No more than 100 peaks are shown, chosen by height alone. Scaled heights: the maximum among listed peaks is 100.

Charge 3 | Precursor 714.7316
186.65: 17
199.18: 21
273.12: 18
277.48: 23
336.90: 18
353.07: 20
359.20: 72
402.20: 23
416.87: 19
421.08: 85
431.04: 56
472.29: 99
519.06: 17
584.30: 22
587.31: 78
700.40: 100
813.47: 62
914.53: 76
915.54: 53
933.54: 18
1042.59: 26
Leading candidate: TSNVSILSGQLQTLLDLPSR
Confidence in the match: 90%
Other contenders: nothing close
PTMs: none
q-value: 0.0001
Species: Saccharomyces cerevisiae
Observed mass: 2141.173 Da
Stretches of unproven order: T1-V4, S5-L11, P18-R20
Annotated peaks: [(273.12, "int. SGQ"), (359.20, "y3"), (402.20, "b4"), (472.29, "y4"), (584.30, "b6-H2O"), (587.31, "y5"), (700.40, "y6"), (813.47, "y7"), (914.53, "y8"), (915.54, "y8 isotope"), (1042.59, "y9")]

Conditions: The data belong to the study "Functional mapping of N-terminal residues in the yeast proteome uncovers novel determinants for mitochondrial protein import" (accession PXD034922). Sample source (organism): Saccharomyces cerevisiae. Experimental condition: strain: BY4741; material: cells; genotype: NAT3-protein A tagged; treatment: bait Nat3p (NatB); extract: IgG affinity purification of translating ribosomes (sel-TRAP). The peptides come from proteins digested with trypsin. Tandem mass spectra were obtained on Q Exactive by means of HCD fragmentation.